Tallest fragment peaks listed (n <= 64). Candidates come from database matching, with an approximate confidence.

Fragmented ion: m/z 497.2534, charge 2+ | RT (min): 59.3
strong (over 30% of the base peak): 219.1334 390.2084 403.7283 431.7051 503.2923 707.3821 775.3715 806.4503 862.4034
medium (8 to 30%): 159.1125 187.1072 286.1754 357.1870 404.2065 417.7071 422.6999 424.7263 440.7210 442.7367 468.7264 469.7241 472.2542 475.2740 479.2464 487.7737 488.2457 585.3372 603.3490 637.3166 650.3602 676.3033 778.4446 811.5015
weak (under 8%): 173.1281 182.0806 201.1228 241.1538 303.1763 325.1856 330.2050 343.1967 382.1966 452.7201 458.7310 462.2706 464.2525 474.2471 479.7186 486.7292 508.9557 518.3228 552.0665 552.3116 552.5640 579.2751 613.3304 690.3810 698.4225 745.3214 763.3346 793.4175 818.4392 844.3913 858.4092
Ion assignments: y2 +SL = 219.1334, y6 = 637.3166, y7 +R = 793.4175, b3 +AER = 357.1870, b6 +FGD = 676.3033, b7 +V = 775.3715, b8 +S = 862.4034, b8++ = 431.7051, y2-H2O = 201.1228, b8-H2O = 844.3913, b8-H2O++ = 422.6999, parent-H2O++ = 488.2457
Top candidate: AERFGDVSL
Estimated probability: 99%
Mods: none
Error: -0.5 ppm
Bond coverage: 5 of 8
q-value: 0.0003
From protein: Inositol polyphosphate 4-phosphatase type II (INPP4B, O15327)
Observed mass: 992.492 Da
Order not fixed by the main ion series: A1-E2, F4-D6
Likely interfering peptide: SVVGFLSQR (2+, m/z 496.78): b2 = 187.1072, b3 = 286.1754, y2 = 303.1763, b4 = 343.1967, y3 = 390.2084, y4 = 503.2923, b6 = 603.3490, y5 = 650.3602, b7 = 690.3810, y6 = 707.3821, y7 = 806.4503, b8 = 818.4392

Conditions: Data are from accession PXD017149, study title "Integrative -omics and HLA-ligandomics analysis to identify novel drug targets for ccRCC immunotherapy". In terms of species, the sample is from Homo sapiens. Experimental condition: material: tumor tissue; clinical group: clear cell renal cell carcinoma; extract: HLA class I peptides (W6/32 immunoprecipitation). No enzymatic digestion preceded the measurement of these peptides. The measurements used LTQ Orbitrap as the mass spectrometer and CID for fragmentation.